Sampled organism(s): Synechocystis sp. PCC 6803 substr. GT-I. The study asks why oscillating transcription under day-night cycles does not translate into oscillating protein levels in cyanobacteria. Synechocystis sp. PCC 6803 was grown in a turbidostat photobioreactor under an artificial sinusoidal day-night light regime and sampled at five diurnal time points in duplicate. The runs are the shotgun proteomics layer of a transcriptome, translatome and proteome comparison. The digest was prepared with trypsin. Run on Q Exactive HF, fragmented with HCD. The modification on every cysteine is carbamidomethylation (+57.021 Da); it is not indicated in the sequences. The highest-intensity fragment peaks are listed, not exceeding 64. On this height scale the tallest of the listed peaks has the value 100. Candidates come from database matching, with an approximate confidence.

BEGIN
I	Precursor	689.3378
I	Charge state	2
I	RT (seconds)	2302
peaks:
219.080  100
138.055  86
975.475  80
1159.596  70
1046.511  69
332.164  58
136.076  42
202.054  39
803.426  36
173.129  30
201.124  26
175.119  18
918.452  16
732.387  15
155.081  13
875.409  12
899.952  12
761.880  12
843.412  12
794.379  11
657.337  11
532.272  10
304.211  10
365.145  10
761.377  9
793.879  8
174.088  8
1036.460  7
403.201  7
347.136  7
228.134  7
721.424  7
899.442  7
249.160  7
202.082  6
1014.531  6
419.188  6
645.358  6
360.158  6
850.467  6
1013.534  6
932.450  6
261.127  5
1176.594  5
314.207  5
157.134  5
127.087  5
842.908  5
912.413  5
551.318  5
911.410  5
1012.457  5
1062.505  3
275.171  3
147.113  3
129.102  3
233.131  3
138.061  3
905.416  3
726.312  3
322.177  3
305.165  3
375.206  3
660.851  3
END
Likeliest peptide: NSYYEGIYLQK (strong)
Chemical formula: C64H92N14O20; Calculated mass: 1376.6612 Da; Error: -0.1 ppm; Share of listed intensity explained: 12%; Source protein: Slr1196 protein (slr1196, P73344); Taxon: Synechocystis sp.; Order not shown by the fragments: N1-S2, G6-I7, Y8-L9
Peak labels: y1-18 (129.10), Imm-Y (136.08), y1 (147.11), a2 (174.09), b2 (202.08), y2 (275.17), b3-18 (347.14), b3 (365.15), y4 (551.32), y6 (721.42), y7 (850.47), y8 (1013.53), y8 M+1 (1014.53), y9 (1176.59)